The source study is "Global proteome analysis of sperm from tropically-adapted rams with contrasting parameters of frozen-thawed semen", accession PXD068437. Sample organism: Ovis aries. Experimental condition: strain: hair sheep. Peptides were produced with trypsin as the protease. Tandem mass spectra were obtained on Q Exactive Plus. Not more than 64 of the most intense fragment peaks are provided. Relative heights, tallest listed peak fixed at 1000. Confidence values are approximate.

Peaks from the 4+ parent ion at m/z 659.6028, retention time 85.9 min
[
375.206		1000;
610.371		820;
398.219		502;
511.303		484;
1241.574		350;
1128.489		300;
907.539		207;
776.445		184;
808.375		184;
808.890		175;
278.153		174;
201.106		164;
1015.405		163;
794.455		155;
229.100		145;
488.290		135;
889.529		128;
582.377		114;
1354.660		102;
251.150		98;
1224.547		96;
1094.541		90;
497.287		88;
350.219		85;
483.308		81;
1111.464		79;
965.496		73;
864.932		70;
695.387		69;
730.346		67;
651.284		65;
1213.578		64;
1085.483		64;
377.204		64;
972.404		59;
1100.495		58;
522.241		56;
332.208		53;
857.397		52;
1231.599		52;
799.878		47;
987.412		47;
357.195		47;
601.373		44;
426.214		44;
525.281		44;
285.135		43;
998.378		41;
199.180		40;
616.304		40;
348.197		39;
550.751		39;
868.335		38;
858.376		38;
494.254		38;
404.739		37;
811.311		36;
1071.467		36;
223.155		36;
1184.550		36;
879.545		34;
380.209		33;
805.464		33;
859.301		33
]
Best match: LFHLVPSIIGVNNHEC(cam)GFLLPMK
Confidence: 99%
PTMs: carbamidomethylation on C16 | Formula: C122H191N31O30S2 | Monoisotopic mass: 2634.3815 Da | Intensity explained: 67% | Bonds covered: 14 of 22
Assignments: 201.106 (int PM-CO), 223.155 (int HL-CO), 229.100 (int PM), 251.150 (int HL), 278.153 (y2), 285.135 (int FH), 350.219 (int HLV), 357.195 (y3-H2O), 375.206 (y3), 380.209 (b3-H2O), 398.219 (b3), 483.308 (a4), 488.290 (y4), 497.287 (int FHLV), 511.303 (b4), 582.377 (a5), 601.373 (y5), 610.371 (b5), 616.304 (y10++), 730.346 (y12++), 776.445 (b7-H2O), 794.455 (b7), 799.878 (y14-NH3++), 805.464 (y7), 864.932 (y15++), 879.545 (a8), 889.529 (b8-H2O), 907.539 (b8), 965.496 (y8), 1094.541 (y9), 1213.578 (y10-H2O), 1231.599 (y10)